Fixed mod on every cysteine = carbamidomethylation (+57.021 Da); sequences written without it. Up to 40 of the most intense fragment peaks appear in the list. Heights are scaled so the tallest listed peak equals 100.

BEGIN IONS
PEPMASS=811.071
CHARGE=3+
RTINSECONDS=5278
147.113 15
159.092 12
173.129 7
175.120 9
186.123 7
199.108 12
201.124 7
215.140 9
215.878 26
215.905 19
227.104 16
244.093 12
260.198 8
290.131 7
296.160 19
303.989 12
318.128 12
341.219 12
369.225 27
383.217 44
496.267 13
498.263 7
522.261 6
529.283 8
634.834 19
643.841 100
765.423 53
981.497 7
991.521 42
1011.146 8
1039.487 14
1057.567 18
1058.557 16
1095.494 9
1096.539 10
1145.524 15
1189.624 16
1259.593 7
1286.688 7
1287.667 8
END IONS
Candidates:
* WMLQTLNEEPPTPEPAVEPPR (prob. 0.90)
Calculated monoisotopic mass: 2430.1889 Da; Explained intensity: 67%; Bond coverage: 8 of 20; Protein match: Thioredoxin domain-containing protein 5 (TXNDC5, A0A3Q1LUG9); Protein positions: 168-188; Organism: Bos taurus
Peak annotations: 159.092 = imm. W, 175.120 = y1, 199.108 = PT internal, 215.140 = TL internal, 227.104 = EP internal, 244.093 = NE internal, 290.131 = a2, 296.160 = PPT internal, 318.128 = b2, 369.225 = y3, 383.217 = y7 2+, 496.267 = y9 2+, 498.263 = y4, 634.834 = y12-H2O 2+, 643.841 = y12 2+, 765.423 = y7, 991.521 = y9, 1145.524 = b9, 1189.624 = y11, 1286.688 = y12

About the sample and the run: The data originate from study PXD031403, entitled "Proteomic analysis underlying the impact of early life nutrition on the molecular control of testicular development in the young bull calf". Biological source: Bos taurus. The sample: material: testes parenchyma. Digestion of the proteins employed trypsin. Instrument: Q Exactive, HCD.